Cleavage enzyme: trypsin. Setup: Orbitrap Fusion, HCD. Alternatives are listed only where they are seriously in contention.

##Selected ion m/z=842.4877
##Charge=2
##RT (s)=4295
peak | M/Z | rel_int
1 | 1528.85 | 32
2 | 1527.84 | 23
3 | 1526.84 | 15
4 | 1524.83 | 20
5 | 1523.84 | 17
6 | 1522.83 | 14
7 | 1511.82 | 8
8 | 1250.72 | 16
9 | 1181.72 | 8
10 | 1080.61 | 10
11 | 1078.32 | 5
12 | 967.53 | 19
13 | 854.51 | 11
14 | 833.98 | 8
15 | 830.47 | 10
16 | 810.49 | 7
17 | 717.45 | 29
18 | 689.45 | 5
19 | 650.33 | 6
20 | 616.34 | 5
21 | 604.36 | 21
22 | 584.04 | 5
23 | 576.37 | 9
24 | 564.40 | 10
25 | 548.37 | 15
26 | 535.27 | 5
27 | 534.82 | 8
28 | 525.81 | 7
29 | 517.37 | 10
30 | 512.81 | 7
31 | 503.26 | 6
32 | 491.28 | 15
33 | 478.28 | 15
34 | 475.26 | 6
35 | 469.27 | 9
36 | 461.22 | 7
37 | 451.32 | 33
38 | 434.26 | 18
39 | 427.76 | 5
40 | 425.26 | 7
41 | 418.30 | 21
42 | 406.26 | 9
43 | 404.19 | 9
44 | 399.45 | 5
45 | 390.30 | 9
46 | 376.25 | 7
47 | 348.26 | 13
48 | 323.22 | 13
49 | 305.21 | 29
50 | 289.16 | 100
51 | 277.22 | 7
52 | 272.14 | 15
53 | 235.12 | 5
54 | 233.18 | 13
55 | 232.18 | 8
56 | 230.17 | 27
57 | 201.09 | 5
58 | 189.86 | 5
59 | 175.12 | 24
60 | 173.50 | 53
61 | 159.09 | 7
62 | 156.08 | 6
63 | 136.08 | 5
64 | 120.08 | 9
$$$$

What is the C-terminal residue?
Arginine, written R.

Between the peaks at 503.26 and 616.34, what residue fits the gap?
The difference is 113.08, which corresponds to leucine or isoleucine (L/I), residue mass 113.08.

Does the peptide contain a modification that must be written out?
Yes, this peptide carries a TMTpro tag on the N-terminus.

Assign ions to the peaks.
175.12 → y1
289.16 → y2
404.19 → y3
503.26 → y4
616.34 → y5
830.47 → y7
967.53 → y8
1080.61 → y9
1250.72 → y11
434.26 → b1
491.28 → b2
604.36 → b3
717.45 → b4
854.51 → b5
478.28 → b6 2+
534.82 → b7 2+
1181.72 → b8
272.14 → y2-NH3
475.26 → y8-H2O 2+
469.27 → b6-H2O 2+
525.81 → b7-H2O 2+
406.26 → a1
576.37 → a3
689.45 → a4
833.98 → precursor-NH3 2+
305.21 → whole tag

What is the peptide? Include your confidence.
[TMTpro]-EGIIHTLIVDNR
ID confidence: near certain, 99%

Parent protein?
Fas apoptotic inhibitory molecule 1 (Faim, Q8R5H8), residues 183 to 194 (shared; other genes: 1).

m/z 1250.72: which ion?
It is y11 at m/z 1250.72: the last 11 residues (GIIHTLIVDNR), charge 1+.

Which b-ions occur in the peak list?
b1, b2, b3, b4, b5, b6, b7 and b8.

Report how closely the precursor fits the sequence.
Calculated m/z 842.4893 implies an error of -1.9 ppm.